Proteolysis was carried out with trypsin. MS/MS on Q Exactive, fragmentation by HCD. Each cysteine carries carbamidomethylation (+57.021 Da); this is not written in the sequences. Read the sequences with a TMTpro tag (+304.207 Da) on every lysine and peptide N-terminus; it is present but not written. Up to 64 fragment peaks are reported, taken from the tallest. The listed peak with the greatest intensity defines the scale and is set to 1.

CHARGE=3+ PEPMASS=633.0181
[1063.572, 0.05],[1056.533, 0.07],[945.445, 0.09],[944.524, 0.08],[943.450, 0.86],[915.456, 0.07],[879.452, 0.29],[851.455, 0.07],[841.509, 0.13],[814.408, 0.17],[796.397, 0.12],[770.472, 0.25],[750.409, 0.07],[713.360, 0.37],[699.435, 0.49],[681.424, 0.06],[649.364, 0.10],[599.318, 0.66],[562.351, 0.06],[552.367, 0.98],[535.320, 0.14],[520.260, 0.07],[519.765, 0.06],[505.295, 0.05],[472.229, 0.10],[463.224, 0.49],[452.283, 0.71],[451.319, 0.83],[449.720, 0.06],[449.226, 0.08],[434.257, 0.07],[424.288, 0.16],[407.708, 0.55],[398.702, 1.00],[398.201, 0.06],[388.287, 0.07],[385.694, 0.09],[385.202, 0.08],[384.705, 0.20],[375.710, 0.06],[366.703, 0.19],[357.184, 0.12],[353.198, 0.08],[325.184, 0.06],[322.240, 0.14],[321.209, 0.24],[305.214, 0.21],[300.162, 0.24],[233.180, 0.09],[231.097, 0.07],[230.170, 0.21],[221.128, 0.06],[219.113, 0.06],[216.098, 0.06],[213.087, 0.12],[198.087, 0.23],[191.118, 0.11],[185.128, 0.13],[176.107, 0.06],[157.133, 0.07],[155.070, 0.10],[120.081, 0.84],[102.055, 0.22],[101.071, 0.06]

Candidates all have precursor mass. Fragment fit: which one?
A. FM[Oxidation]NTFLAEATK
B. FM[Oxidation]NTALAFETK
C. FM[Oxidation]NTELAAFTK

The peptide is FM[Oxidation]NTELAAFTK (C).

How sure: confident
Peak labels: y1 = 451.319, y2 = 552.367, y3 = 699.435, y4 = 770.472, y5 = 841.509, b1 = 452.283, b2 = 599.318, b3 = 713.360, b4 = 814.408, b5 = 943.450, b6 = 1056.533, y3-H2O = 681.424, b2-CH4SO = 535.320, b3-CH4SO = 649.364, b4-CH4SO = 750.409, b4-H2O = 796.397, b5-CH4SO = 879.452, b7-CH4SO = 1063.572, a1 = 424.288, a5 = 915.456, internal-LA-CO = 157.133, internal-LA = 185.128, internal-AF-CO = 191.118, internal-NT-H2O = 198.087, internal-TE-H2O = 213.087, internal-NT = 216.098, internal-AF = 219.113, internal-TE = 231.097, imm. E = 102.055, imm. F = 120.081, whole tag = 305.214